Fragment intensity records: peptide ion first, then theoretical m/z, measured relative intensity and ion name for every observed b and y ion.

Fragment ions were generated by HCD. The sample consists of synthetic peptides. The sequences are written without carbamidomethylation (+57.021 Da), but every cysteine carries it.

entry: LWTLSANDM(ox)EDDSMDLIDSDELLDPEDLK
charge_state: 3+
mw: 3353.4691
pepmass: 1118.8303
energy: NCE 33
mzs: [147.113, 260.197, 300.171, 375.224, 401.218, 601.319, 716.346, 829.430, 942.514, 1071.557, 1273.616, 1388.643, 1501.727]
intensities: [73, 173, 122, 103, 95, 1000, 341, 160, 87, 47, 83, 168, 51]
assignment: ["y1", "y2", "b2", "y3", "b3", "y5", "y6", "y7", "y8", "y9", "y11", "y12", "y13"]

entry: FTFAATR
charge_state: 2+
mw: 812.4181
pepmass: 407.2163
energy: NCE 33
mzs: [175.119, 249.123, 276.167, 347.204, 418.241, 565.309, 666.357]
intensities: [438, 152, 115, 208, 609, 1000, 377]
assignment: ["y1", "b2", "y2", "y3", "y4", "y5", "y6"]

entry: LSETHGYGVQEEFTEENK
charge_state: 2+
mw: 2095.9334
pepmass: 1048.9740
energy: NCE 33
mzs: [147.113, 201.123, 261.156, 390.198, 431.214, 519.241, 620.289, 625.294, 767.357, 788.357, 833.871, 944.447, 1072.506, 1309.591, 1330.591, 1472.654, 1529.675]
intensities: [467, 142, 1000, 298, 200, 254, 592, 368, 391, 393, 273, 443, 286, 373, 366, 223, 529]
assignment: ["y1", "b2", "y2", "y3", "b4", "y4", "y5", "b6", "y6", "b7", "y14^2", "b9", "b10", "y11", "b12", "y12", "y13"]

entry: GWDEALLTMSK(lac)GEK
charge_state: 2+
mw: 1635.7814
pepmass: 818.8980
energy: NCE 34
mzs: [147.113, 244.108, 276.155, 333.177, 359.135, 488.178, 533.293, 559.215, 620.325, 672.299, 697.348, 751.365, 785.383, 852.413, 965.497, 1078.581, 1149.618, 1278.661, 1393.688]
intensities: [206, 472, 31, 362, 321, 92, 326, 132, 544, 70, 83, 420, 27, 1000, 898, 565, 315, 127, 230]
assignment: ["y1", "b2", "y2", "y3", "b3", "b4", "y4", "b5", "y5", "b6", "y12^2", "y6", "b7", "y7", "y8", "y9", "y10", "y11", "y12"]

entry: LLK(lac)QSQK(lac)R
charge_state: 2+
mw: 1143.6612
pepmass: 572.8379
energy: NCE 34
mzs: [175.119, 227.175, 375.235, 427.292, 459.754, 503.294, 516.296, 590.326, 718.384, 918.500, 1031.584]
intensities: [207, 104, 93, 175, 231, 136, 40, 619, 928, 1000, 126]
assignment: ["y1", "b2", "y2", "b3", "y6^2", "y3", "y7^2", "y4", "y5", "y6", "y7"]

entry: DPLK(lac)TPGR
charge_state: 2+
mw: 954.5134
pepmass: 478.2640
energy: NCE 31
mzs: [175.119, 213.087, 215.624, 232.140, 315.682, 326.171, 329.193, 362.697, 372.224, 391.208, 420.751, 430.241, 526.287, 627.335, 630.357, 743.441, 781.409, 840.494]
intensities: [1000, 381, 4, 29, 15, 278, 459, 8, 91, 26, 344, 707, 94, 77, 551, 400, 6, 11]
assignment: ["y1", "b2", "y4^2", "y2", "y5^2", "b3", "y3", "b6^2", "y6^2", "b7^2", "y7^2", "y4", "b4", "b5", "y5", "y6", "b7", "y7"]

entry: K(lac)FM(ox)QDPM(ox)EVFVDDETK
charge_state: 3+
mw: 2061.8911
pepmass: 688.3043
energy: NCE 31
mzs: [147.113, 248.160, 348.192, 377.203, 418.186, 491.704, 492.230, 495.227, 605.760, 607.257, 623.286, 663.300, 706.325, 738.313, 835.365, 853.394, 952.462, 1081.505, 1111.443, 1210.512, 1228.540, 1357.580]
intensities: [310, 397, 180, 73, 374, 189, 98, 214, 98, 260, 67, 66, 662, 1000, 48, 779, 145, 82, 122, 32, 39, 14]
assignment: ["y1", "y2", "b2", "y3", "b6^2", "b7^2", "y4", "b3", "b9^2", "y5", "b4", "y11^2", "y6", "b5", "b6", "y7", "y8", "y9", "b8", "b9", "y10", "b10"]